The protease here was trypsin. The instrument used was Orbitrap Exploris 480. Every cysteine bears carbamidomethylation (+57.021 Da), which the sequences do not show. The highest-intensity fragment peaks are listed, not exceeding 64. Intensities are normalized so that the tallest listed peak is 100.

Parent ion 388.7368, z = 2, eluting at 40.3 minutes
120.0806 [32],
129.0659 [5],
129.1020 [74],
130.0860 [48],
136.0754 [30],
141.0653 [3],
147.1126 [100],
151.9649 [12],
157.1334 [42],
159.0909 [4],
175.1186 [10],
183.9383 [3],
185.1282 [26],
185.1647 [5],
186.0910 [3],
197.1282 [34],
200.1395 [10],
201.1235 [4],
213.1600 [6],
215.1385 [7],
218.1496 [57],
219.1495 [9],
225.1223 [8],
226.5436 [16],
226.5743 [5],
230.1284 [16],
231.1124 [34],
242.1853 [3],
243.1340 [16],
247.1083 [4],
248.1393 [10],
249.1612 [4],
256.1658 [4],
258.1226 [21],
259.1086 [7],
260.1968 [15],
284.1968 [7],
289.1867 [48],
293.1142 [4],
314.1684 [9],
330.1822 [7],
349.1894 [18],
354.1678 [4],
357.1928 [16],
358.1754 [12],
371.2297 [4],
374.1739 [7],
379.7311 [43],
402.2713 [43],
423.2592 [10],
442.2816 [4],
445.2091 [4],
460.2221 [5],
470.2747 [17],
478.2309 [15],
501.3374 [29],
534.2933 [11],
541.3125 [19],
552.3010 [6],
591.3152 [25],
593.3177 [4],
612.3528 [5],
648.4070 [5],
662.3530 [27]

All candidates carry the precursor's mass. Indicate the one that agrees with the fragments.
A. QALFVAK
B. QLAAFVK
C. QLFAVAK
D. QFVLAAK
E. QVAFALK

QFVLAAK, candidate D. b and y ions matched: 4 for A, 2 for B, 3 for C, 6 for D and 3 for E.

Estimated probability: 0.99
Annotated peaks:
147.1126 y1+
129.1020 y1-H2O+
218.1496 y2+
289.1867 y3+
130.0860 y1-NH3+
402.2713 y4+
379.7311 prec-H2O++
157.1334 internal LA-CO
120.0806 F immonium
501.3374 y5+
185.1282 internal LA
258.1226 b2-H2O+
541.3125 b5-H2O+
470.2747 b4-H2O+
357.1928 b3-H2O+
358.1754 b3-NH3+
200.1395 y2-H2O+
248.1393 a2+
284.1968 internal VLA
259.1086 b2-NH3+
213.1600 internal VL
185.1647 internal VL-CO
648.4070 y6+
612.3528 b6-H2O+
201.1235 y2-NH3+
256.1658 internal LAA